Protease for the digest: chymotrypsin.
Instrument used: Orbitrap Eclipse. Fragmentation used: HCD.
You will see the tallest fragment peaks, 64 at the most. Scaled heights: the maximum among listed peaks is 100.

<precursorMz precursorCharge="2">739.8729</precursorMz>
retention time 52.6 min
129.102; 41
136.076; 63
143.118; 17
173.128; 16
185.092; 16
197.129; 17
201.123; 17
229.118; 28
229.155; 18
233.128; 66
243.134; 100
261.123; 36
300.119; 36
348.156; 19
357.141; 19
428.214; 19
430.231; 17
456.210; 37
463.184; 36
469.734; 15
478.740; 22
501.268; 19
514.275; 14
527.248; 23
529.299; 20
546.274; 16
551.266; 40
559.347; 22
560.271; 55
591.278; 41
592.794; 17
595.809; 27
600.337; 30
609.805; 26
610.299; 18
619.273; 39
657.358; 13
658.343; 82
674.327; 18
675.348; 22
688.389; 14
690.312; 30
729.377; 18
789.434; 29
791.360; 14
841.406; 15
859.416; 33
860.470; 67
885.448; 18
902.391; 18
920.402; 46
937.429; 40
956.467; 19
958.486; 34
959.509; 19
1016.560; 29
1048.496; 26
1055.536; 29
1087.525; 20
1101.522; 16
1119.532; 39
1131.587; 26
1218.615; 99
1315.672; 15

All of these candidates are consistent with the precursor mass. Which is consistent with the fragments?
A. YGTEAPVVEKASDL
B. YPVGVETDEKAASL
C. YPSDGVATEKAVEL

Answer: C (YPSDGVATEKAVEL).

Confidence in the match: 99%
Marked peaks:
- immonium Y, 136.076
- int(PS), 185.092
- int(VE-CO), 201.123
- int(VE), 229.118
- a2, 233.128
- y2-H2O, 243.134
- b2, 261.123
- int(PSD), 300.119
- b3, 348.156
- int(PSDG), 357.141
- int(ATEK), 430.231
- int(PSDGV), 456.210
- b4, 463.184
- int(PSDGVA), 527.248
- b11-H2O++, 551.266
- y5, 559.347
- b11++, 560.271
- a6, 591.278
- b12++, 609.805
- b6, 619.273
- y13++, 658.343
- b13++, 674.327
- y6, 688.389
- b7, 690.312
- y7, 789.434
- b8, 791.360
- y8, 860.470
- b9-H2O, 902.391
- b9, 920.402
- y10, 1016.560
- b10, 1048.496
- b11-H2O, 1101.522
- b11, 1119.532
- y11, 1131.587
- y13, 1315.672